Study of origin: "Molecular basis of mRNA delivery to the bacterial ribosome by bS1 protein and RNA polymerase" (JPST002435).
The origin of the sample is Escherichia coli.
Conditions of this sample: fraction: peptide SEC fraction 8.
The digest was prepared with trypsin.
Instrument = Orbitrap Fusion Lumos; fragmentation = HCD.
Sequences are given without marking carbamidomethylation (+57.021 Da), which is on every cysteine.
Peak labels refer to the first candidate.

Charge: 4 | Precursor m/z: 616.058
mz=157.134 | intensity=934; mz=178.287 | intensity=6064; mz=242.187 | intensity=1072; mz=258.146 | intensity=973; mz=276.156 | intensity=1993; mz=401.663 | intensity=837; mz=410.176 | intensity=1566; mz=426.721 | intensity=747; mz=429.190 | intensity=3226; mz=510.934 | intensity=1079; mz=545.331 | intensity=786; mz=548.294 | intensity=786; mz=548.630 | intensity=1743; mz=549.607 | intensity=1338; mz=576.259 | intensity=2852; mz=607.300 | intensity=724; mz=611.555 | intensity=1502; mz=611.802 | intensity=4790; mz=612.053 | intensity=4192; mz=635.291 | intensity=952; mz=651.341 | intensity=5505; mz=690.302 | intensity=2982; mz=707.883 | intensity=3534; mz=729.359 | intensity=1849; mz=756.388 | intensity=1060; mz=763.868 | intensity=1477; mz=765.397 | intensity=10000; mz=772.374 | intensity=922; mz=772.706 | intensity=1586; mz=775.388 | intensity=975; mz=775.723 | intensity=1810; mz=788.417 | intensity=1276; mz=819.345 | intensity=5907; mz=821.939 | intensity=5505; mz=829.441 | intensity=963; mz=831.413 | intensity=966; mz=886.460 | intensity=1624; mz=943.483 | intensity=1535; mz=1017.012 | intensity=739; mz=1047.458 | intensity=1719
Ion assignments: y2 +EK (276.156), y5 +TEE (635.291), y7 +PV (831.413), y11++ (651.341), y12++ +L (707.883), y13++ +D (765.397), y14++ +L (821.939), y14+++ (548.294), y15++ +E (886.460), y16++ +N (943.483), y17++ +F (1017.012), y19+++ +YA (756.388), y20+++ +G (775.388), b4 (429.190), b5 +F (576.259), b6 +N (690.302), b7 +E (819.345), b7++ (410.176), b9 +LD (1047.458), b19+++ (729.359), b20+++ +E (772.374), y2-H2O (258.146), b7-NH3++ (401.663), parent-H2O++++ (611.555), parent-NH3++++ (611.802), parent-NH3++++ isotope (612.053), b20+++ isotope (772.706), y20+++ isotope (775.723)
Assignment: HGYAFNELDLGKREPVTEEEK
Match probability: 99%
Matched intensity: 80%
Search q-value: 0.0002
Neutral mass: 2460.203 Da
Order taken from the database: Y3-A4, G11-E14, P15-V16, T17-E19